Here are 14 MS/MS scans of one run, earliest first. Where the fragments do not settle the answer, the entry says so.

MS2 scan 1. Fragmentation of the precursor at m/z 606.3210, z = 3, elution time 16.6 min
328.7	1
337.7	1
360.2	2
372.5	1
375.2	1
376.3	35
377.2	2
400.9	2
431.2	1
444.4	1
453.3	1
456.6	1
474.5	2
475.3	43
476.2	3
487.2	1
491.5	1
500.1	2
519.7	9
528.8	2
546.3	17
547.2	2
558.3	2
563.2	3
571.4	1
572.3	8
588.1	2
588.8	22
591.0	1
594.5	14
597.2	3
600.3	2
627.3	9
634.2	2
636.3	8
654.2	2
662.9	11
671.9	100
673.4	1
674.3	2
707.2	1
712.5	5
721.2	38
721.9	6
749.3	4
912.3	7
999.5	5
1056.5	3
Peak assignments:
- 376.3: y1+ +K[TMT6plex]
- 475.3: y2+ +V
- 546.3: y3+ +A
- 749.3: b5+
- 912.3: b6+ +Y
- 999.5: b7+ +S
- 500.1: b7++
- 1056.5: b8+ +G
- 528.8: b8++
- 572.3: b9++ +S
- 636.3: b10++ +Q
- 671.9: b11++ +A
- 721.2: b12++ +V
- 519.7: b8-H2O++
- 563.2: b9-H2O++
- 627.3: b10-H2O++
- 662.9: b11-H2O++
- 712.5: b12-H2O++
- 600.3: prec-H2O+++
- 377.2: y1+ 13C
- 476.2: y2+ 13C
- 547.2: y3+ 13C
Plausible peptides: {"[TMT6plex]-AGEFDYSGSQAVK[TMT6plex]": "99%"}
Error: +0.2 ppm | Explained intensity: 81% | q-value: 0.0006 | Protein: Carbamoyl-phosphate synthase [ammonia], mitochondrial (Cps1, Q8C196) | Location: 438-450 | Cleavage: one end was not made by the enzyme

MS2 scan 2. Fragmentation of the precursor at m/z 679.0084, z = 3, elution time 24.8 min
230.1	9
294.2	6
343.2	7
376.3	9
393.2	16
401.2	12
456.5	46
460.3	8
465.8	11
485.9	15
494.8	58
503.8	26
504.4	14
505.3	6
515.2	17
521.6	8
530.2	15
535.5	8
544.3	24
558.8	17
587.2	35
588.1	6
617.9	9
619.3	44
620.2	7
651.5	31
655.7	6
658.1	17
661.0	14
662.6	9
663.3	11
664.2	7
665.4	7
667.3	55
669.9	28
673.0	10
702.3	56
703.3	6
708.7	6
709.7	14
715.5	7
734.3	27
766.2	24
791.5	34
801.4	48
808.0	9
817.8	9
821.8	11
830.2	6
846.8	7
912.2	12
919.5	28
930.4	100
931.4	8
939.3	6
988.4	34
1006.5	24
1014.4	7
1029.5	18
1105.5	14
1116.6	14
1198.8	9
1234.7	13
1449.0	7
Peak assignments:
- 393.2: y3+ +SMR
- 530.2: y4+ +H
- 587.2: y5+ +G
- 294.2: y5++
- 702.3: y6+ +D
- 801.4: y7+ +V
- 401.2: y7++
- 930.4: y8+ +E
- 465.8: y8++
- 1029.5: y9+ +V
- 515.2: y9++
- 1116.6: y10+ +S
- 558.8: y10++
- 651.5: y12++ +GQ
- 708.7: y13++ +N[Deamidated]
- 846.8: y15++ +LY
- 343.2: b1+ +[TMT6plex]-I
- 619.3: b3+ +LY
- 734.3: b4+ +N[Deamidated]
- 791.5: b5+ +G
- 919.5: b6+ +Q
- 460.3: b6++
- 1006.5: b7+ +S
- 503.8: b7++
- 1105.5: b8+ +V
- 1234.7: b9+ +E
- 617.9: b9++
- 667.3: b10++ +V
- 821.8: b13++ +DGH
- 544.3: b8-H2O++
- 673.0: prec-H2O+++
- 588.1: y5+ 13C
- 620.2: b3+ 13C
- 703.3: y6+ 13C
- 931.4: y8+ 13C
Plausible peptides: {"[TMT6plex]-ILYN[Deamidated]GQSVEVDGHSMR": "98%"}
Error: -0.5 ppm | Explained intensity: 65% | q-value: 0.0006 | Protein: Receptor-type tyrosine-protein phosphatase F (Ptprf, A2A8L5) | Location: 1037-1052

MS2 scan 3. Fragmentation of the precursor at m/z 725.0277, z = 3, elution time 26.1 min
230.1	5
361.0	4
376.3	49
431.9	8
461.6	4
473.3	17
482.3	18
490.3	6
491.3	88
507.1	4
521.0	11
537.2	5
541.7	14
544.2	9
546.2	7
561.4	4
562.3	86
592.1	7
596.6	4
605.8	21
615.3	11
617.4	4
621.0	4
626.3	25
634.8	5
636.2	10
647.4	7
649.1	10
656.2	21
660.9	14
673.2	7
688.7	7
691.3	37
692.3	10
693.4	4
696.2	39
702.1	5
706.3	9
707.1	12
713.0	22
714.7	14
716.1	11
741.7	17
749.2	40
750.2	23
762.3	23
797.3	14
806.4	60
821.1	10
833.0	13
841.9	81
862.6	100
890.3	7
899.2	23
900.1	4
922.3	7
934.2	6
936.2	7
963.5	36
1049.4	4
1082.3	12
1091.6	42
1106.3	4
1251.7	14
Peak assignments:
- 376.3: y1+ +K[TMT6plex]
- 491.3: y2+ +D
- 562.3: y3+ +A
- 691.3: y4+ +E
- 762.3: y5+ +A
- 922.3: y6+ +C[Carbamidomethyl]
- 1082.3: y7+ +C[Carbamidomethyl]
- 541.7: y7++
- 605.8: y8++ +Q
- 656.2: y9++ +T
- 713.0: y10++ +L
- 507.1: b2+ +[TMT6plex]-YN
- 636.2: b3+ +E
- 749.2: b4+ +I
- 862.6: b5+ +L
- 431.9: b5++
- 963.5: b6+ +T
- 482.3: b6++
- 1091.6: b7+ +Q
- 546.2: b7++
- 1251.7: b8+ +C[Carbamidomethyl]
- 626.3: b8++
- 706.3: b9++ +C[Carbamidomethyl]
- 741.7: b10++ +A
- 806.4: b11++ +E
- 841.9: b12++ +A
- 899.2: b13++ +D
- 473.3: y2-H2O+
- 544.2: y3-H2O+
- 673.2: y4-H2O+
- 647.4: y9-H2O++
- 490.3: b2-NH3+
- 537.2: b7-H2O++
- 617.4: b8-H2O++
- 797.3: b11-H2O++
- 833.0: b12-H2O++
- 692.3: y4+ 13C
- 750.2: b4+ 13C
Plausible peptides: {"[TMT6plex]-YNEILTQC[Carbamidomethyl]C[Carbamidomethyl]AEADK[TMT6plex]": "99%"}
Error: +0.7 ppm | Explained intensity: 82% | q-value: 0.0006 | Protein: Albumin (Alb, P07724) | Location: 185-198 | Cleavage: one end was not made by the enzyme

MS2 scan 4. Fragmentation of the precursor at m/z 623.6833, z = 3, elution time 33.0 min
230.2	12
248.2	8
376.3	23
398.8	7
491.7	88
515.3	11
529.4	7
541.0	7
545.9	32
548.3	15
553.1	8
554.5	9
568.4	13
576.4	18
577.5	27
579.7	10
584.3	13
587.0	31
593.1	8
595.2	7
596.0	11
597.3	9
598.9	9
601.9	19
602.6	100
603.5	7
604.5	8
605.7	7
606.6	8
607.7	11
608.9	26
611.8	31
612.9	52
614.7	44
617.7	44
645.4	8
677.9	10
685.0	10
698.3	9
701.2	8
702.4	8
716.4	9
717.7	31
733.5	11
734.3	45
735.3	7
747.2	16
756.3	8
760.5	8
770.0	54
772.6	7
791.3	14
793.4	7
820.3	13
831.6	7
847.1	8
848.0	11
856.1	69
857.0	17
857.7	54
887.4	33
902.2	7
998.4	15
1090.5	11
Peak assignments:
- 376.3: y1+ +K[TMT6plex]
- 645.4: y4+ +VAV
- 398.8: y5++ +E[Cation:Na]
- 491.7: y7++ +GE
- 677.9: y11++
- 734.3: y12++ +L
- 770.0: y13++ +A
- 515.3: b3+ +[TMT6plex]-TAL
- 772.6: b6+ +VSA
- 887.4: b7+ +D
- 612.9: b10++ +GEE[Cation:Na]
- 698.3: b12++ +VA
- 529.4: y3-NH3+
- 617.7: prec-H2O+++
Plausible peptides: {"[TMT6plex]-TALVSADGEEVAVK[TMT6plex] with a sodium ion in place of a proton (+21.982 Da); the site is not settled": "90%"}
Protein: Lamin-B2 (Lmnb2, P21619) | Location: 538-551

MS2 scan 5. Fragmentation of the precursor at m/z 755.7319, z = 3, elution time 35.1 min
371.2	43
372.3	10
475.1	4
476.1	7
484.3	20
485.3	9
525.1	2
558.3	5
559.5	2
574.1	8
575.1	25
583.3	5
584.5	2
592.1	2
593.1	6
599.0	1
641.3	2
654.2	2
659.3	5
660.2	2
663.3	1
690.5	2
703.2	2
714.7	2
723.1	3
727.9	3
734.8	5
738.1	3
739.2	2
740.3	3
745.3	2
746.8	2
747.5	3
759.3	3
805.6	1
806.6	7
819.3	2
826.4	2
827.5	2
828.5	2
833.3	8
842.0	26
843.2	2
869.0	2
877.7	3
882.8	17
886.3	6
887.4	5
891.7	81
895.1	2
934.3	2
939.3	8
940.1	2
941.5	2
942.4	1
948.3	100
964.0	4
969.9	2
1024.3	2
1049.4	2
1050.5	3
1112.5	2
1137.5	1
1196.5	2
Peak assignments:
- 371.2: y3+ +PVR
- 484.3: y4+ +I
- 583.3: y5+ +V
- 941.5: y9+
- 690.5: y12++ +YM[Oxidation]Q
- 558.3: b3+ +[TMT6plex]-TQV
- 659.3: b4+ +T
- 886.3: b6+ +VQ
- 1049.4: b7+ +Y
- 842.0: b13++
- 891.7: b14++ +V
- 948.3: b15++ +I
- 740.3: b5-H2O+
- 833.3: b13-H2O++ or b13-NH3++
- 882.8: b14-H2O++ or b14-NH3++
- 939.3: b15-H2O++ or b15-NH3++
- 372.3: y3+ 13C
- 559.5: b3+ 13C
- 660.2: b4+ 13C
Plausible peptides: {"[TMT6plex]-TQVTVQYM[Oxidation]QDN[Deamidated]GAVIPVR": "95%"}
Error: +2.9 ppm | Explained intensity: 70% | Protein: S-adenosylmethionine synthase isoform type-1 (Mat1a, Q91X83) | Location: 183-200

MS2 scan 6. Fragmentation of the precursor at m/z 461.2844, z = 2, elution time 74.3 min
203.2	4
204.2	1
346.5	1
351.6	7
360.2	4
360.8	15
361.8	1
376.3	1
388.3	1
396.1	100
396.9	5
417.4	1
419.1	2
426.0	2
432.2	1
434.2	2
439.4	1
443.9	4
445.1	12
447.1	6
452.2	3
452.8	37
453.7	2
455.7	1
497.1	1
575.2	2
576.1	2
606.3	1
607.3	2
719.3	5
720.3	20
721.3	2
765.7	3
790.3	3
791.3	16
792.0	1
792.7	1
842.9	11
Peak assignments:
- 203.2: y2+ +AL
- 719.3: b5+
- 790.3: b6+ +A
- 452.2: prec-H2O++
Plausible peptides: {"[TMT6plex]-GFATLAL": "75%"}

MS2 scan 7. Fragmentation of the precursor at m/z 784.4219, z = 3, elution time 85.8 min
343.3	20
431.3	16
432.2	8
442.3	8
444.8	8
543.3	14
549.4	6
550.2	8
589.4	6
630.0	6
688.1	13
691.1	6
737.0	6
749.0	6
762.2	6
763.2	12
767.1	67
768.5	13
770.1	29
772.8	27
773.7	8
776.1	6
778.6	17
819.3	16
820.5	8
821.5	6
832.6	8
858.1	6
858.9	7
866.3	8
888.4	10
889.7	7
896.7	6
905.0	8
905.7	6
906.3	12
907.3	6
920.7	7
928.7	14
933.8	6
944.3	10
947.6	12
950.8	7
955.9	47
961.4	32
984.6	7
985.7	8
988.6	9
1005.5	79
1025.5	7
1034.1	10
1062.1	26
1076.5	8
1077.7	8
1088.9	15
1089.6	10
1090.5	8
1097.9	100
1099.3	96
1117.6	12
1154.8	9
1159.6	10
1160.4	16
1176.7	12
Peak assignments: -
Plausible peptides: no peptide assigned

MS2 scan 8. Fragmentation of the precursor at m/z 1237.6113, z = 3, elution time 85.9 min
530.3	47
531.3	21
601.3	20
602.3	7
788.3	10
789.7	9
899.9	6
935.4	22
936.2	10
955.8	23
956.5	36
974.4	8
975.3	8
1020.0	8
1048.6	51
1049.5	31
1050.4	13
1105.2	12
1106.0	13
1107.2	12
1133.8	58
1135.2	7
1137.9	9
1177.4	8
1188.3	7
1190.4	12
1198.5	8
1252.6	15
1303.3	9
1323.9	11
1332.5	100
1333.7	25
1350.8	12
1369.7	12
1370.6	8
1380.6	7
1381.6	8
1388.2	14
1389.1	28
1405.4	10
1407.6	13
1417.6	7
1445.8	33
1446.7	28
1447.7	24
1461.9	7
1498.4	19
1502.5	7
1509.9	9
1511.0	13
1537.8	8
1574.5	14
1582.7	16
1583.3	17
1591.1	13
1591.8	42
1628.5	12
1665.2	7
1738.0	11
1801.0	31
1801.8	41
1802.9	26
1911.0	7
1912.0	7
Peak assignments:
- 530.3: y3+ +PGK[TMT6plex]
- 601.3: y4+ +A
- 974.4: y7+ +NC[Carbamidomethyl]V
- 1252.6: y9+ +N[Deamidated]Y
- 1537.8: y12+ +DGI
- 1911.0: y15+ +PYL
- 955.8: y15++
- 1133.8: y18++ +PEE
- 1190.4: y19++ +N
- 1332.5: y22++ +GPE
- 1389.1: y23++ +L
- 788.3: b6+
- 935.4: b7+ +F
- 1048.6: b8+ +L
- 1445.8: b12+
- 1801.0: b15+ +PEE
- 1591.1: b27++
- 531.3: y3+ 13C
- 602.3: y4+ 13C
- 936.2: b7+ 13C
- 1049.5: b8+ 13C
- 1446.7: b12+ 13C
- 1801.8: b15+ 13C
- 1912.0: y15+ 13C
Plausible peptides: {"[TMT6plex]-NSSAQAFLGPENPEEPYLDGIN[Deamidated]YNC[Carbamidomethyl]VAPGK[TMT6plex]": "75%", "[TMT6plex]-NSSAQAFLGPENPEEPYLDGINYN[Deamidated]C[Carbamidomethyl]VAPGK[TMT6plex]": "10%"}
Too few site-determining ions to place the modification firmly.
Protein: Structural maintenance of chromosomes protein 1A (Smc1a, Q9CU62) | Location: 1091-1120

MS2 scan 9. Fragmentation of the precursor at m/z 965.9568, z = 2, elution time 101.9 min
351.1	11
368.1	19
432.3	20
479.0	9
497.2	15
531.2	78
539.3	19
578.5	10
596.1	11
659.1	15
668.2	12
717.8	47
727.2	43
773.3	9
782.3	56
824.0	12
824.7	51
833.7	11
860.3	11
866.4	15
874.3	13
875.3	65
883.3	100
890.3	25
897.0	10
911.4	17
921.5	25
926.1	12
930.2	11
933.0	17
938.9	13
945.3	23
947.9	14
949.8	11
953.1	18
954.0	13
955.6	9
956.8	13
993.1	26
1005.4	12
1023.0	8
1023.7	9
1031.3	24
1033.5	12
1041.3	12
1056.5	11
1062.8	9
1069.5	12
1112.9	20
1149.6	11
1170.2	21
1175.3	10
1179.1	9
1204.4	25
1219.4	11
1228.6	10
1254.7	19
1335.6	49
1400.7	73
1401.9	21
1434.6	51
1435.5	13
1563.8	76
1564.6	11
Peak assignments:
- 368.1: y2+ +WY
- 497.2: y3+ +E
- 596.1: y4+ +V
- 782.3: y5+ +W
- 1041.3: y8+ +DGS
- 1204.4: y9+ +Y
- 1400.7: y11+ +PV
- 432.3: b2+ +[TMT6plex]-SD
- 531.2: b3+ +V
- 727.2: b5+ +PV
- 890.3: b6+ +Y
- 1005.4: b7+ +D
- 1149.6: b9+ +GS
- 1335.6: b10+ +W
- 1434.6: b11+ +V
- 1563.8: b12+ +E
- 351.1: y2-NH3+
- 956.8: prec-H2O++
- 1435.5: b11+ 13C
Plausible peptides: {"[TMT6plex]-SDVPVYDGSWVEWY": "99%"}
Error: +0.1 ppm | Explained intensity: 42% | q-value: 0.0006 | Protein: 3-mercaptopyruvate sulfurtransferase (Mpst, Q99J99) | Location: 267-280 | Cleavage: one end was not made by the enzyme

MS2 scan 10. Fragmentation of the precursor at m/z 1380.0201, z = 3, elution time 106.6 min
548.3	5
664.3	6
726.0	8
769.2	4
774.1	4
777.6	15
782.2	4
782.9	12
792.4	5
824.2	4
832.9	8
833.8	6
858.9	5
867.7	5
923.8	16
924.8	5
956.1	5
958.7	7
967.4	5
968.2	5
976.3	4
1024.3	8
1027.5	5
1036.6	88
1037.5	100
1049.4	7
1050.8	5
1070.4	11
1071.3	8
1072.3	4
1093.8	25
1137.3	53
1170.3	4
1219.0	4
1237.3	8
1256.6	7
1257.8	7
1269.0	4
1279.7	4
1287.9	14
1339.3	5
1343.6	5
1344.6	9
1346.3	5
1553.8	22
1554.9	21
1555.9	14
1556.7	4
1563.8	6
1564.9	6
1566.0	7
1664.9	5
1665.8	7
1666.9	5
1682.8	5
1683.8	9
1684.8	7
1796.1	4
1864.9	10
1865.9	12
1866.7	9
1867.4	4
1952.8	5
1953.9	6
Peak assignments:
- 664.3: y3+ +C[Carbamidomethyl]QK[TMT6plex]
- 792.4: y4+ +Q
- 1070.4: y6+ +DY
- 1256.6: y8+ +SV
- 1553.8: y11+ +PLS
- 777.6: y11++
- 1682.8: y12+ +E
- 1036.6: y15++ +PEY
- 548.3: b3+ +[TMT6plex]-TC[Carbamidomethyl]G
- 1049.4: b8+
- 1563.8: b13+
- 1864.9: b16+ +TSL
- 1665.8: y12-NH3+
- 967.4: b17-H2O++
- 1137.3: b20-H2O++
- 832.9: b14++ or y12-H2O++
- 923.8: b16-H2O++ or y13++
- 1071.3: y6+ 13C
- 1554.9: y11+ 13C
- 1564.9: b13+ 13C
- 1666.9: y12-NH3+ 13C
- 1865.9: b16+ 13C
Plausible peptides: {"[TMT6plex]-TC[Carbamidomethyl]GPPPPIDNGDITSLSLPEYEPLSSVDYQC[Carbamidomethyl]QK[TMT6plex] as its M+2 isotope": "80%", "[TMT6plex]-TC[Carbamidomethyl]GPPPPIDN[Deamidated]GDITSLSLPEYEPLSSVDYQC[Carbamidomethyl]QK[TMT6plex] as its M+1 isotope": "10%"}
The 1 Da shift has two readings: isotope or deamidation.
Protein: BC026782 protein (Cfhr2, Q8R0I8) | Location: 388-420

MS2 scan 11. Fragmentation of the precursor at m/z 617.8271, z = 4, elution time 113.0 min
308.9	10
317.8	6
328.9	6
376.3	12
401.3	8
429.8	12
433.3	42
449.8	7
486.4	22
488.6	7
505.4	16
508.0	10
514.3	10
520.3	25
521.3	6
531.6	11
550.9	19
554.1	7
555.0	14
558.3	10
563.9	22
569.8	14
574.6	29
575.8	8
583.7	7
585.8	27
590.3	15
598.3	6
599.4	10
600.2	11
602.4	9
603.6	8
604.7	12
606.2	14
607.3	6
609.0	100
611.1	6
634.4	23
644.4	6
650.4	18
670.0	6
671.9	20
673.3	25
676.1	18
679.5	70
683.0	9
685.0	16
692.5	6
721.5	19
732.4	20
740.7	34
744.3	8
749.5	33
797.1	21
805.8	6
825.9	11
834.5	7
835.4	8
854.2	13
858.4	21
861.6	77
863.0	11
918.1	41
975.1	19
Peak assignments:
- 376.3: y1+ +K[TMT6plex]
- 433.3: y2+ +G
- 520.3: y3+ +S
- 634.4: y4+ +N
- 317.8: y4++
- 449.8: y6++ +E[Cation:Na]L
- 514.3: y7++ +E
- 563.9: y8++ +V
- 685.0: y10++ +EL
- 749.5: y11++ +E
- 805.8: y12++ +L
- 834.5: y13++ +G
- 863.0: y14++ +G
- 558.3: b4+
- 744.3: b6+ +GE
- 858.4: b8+ +GG
- 550.9: b10++ +LE
- 671.9: b12++ +EL
- 721.5: b13++ +V
- 861.6: b15++ +EE[Cation:Na]
- 918.1: b16++ +L
- 975.1: b17++ +N
- 521.3: y3+ 13C
Plausible peptides: {"[TMT6plex]-VAGTGEGGLEELVEELNSGK[TMT6plex] + a sodium ion in place of a proton (+21.982 Da) (site open)": "90%"}
Protein: Drebrin-like protein (Dbnl, Q62418) | Location: 42-61

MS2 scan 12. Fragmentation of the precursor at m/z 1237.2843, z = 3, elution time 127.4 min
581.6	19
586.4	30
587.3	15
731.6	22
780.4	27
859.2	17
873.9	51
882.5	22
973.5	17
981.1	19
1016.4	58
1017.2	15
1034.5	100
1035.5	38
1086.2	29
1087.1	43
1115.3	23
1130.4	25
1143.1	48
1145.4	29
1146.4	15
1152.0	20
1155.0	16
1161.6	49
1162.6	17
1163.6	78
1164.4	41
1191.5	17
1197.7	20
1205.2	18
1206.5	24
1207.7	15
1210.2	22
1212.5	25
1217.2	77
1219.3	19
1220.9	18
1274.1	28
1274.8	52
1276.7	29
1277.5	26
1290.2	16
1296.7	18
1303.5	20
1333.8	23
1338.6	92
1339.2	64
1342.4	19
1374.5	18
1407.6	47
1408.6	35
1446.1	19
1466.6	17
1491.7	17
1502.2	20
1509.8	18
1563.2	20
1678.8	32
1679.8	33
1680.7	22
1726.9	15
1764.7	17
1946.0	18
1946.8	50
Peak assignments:
- 1034.5: y7+
- 1163.6: y8+ +E
- 1276.7: y9+ +I
- 1407.6: y10+ +M
- 1678.8: y13+ +GTL
- 1946.0: y16+ +PVA
- 973.5: y16++
- 1274.8: y21++
- 586.4: b3+ +[TMT6plex]-LQD
- 1161.6: b8+
- 882.5: b13++
- 1016.4: b16++ +PVA
- 1152.0: b19++ +GTL
- 1217.2: b20++ +M
- 1338.6: b22++ +IE
- 1086.2: b18-H2O++
- 587.3: b3+ 13C
- 1035.5: y7+ 13C
- 1162.6: b8+ 13C
- 1164.4: y8+ 13C
- 1277.5: y9+ 13C
- 1408.6: y10+ 13C
- 1679.8: y13+ 13C
Plausible peptides: {"[TMT6plex]-LQDYGFHAPTMSWPVAGTLMIEPTESEDK[TMT6plex] as its M+1 isotope": "55%", "[TMT6plex]-LQ[Deamidated]DYGFHAPTMSWPVAGTLMIEPTESEDK[TMT6plex]": "35%"}
The 1 Da shift has two readings: isotope or deamidation.
Protein: Glycine dehydrogenase (decarboxylating), mitochondrial (Gldc, Q91W43) | Location: 890-918

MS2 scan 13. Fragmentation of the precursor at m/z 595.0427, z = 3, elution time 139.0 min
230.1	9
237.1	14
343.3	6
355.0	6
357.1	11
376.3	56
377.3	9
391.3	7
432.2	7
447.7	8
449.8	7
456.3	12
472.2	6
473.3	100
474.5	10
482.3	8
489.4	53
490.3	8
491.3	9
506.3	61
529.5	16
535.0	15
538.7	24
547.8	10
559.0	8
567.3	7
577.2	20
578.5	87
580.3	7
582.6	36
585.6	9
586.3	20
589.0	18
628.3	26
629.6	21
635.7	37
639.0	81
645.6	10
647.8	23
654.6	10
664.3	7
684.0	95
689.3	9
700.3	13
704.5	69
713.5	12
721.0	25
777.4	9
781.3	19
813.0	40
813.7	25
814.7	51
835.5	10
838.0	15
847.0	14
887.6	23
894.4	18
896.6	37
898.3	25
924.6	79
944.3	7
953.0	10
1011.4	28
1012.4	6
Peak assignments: -
Plausible peptides: no reliable match

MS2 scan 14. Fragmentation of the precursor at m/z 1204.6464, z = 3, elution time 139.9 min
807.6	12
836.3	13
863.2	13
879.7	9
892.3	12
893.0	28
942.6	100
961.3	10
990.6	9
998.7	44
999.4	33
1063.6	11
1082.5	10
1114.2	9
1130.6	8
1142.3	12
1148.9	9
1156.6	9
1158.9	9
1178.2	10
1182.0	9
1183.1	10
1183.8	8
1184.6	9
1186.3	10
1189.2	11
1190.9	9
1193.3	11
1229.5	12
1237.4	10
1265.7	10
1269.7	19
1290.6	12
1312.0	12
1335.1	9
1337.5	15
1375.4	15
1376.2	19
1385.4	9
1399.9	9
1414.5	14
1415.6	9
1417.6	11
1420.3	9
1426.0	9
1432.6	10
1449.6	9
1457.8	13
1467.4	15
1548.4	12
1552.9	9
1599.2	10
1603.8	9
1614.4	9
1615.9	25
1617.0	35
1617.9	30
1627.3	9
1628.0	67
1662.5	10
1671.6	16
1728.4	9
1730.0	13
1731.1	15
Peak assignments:
- 1615.9: y15+
- 1063.6: y20++
- 807.6: b12++
- 998.7: b16++
- 1375.4: b23++
- 1426.0: b24++ +T
Plausible peptides: {"[TMT6plex]-VNLIGEHTDYNQGLVLPMALELVTVM[Oxidation]VGSPR as its M+1 isotope": "30%", "[TMT6plex]-VNLIGEHTDYN[Deamidated]QGLVLPMALELVTVM[Oxidation]VGSPR": "15%", "[TMT6plex]-VN[Deamidated]LIGEHTDYNQGLVLPMALELVTVM[Oxidation]VGSPR": "10%"}
The 1 Da shift has two readings: isotope or deamidation.

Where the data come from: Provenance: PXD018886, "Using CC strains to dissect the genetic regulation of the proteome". The sample was sourced from Mus musculus. Liver lysed in urea/EPPS, reduced, alkylated, Lys-C/trypsin digested, TMT11plex labelled with pooled reference channel, basic pH reversed-phase fractionation (12 of 24 fractions), nanoLC on Accucore C18, Orbitrap Fusion Lumos SPS-MS3. The sample: material: liver; strain: Collaborative Cross inbred strains (mixed); mixed: 10 Collaborative Cross mice of both sexes plus pooled reference channel. Cleaved with trypsin. Precursors were fragmented using CID; instrument: Orbitrap Fusion Lumos. Fragment m/z values are accurate only to about 0.5.